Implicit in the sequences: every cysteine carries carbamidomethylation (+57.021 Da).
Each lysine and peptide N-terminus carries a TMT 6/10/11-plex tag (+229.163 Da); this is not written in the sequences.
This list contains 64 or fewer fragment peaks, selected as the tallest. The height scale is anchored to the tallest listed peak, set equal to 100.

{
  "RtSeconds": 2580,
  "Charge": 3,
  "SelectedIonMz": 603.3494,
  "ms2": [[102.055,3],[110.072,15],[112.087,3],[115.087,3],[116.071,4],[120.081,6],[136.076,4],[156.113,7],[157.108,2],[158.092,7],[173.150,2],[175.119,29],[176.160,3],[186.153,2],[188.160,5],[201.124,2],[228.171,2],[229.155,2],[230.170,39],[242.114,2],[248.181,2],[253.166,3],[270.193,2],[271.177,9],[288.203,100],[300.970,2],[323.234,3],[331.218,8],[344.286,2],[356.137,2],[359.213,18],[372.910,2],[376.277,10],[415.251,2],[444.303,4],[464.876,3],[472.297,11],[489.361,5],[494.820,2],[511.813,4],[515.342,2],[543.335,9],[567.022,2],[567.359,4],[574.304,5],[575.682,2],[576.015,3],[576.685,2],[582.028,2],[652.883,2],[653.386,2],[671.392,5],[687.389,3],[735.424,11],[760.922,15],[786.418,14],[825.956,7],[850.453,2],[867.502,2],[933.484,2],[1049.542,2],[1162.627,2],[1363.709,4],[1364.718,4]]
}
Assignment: no peptide assigned
Measured neutral mass: 1807.026 Da

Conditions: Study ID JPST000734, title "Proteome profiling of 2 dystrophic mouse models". Derived from Mus musculus. Protein digestion was performed with trypsin. The instrument was Q Exactive, and the fragmentation method was HCD.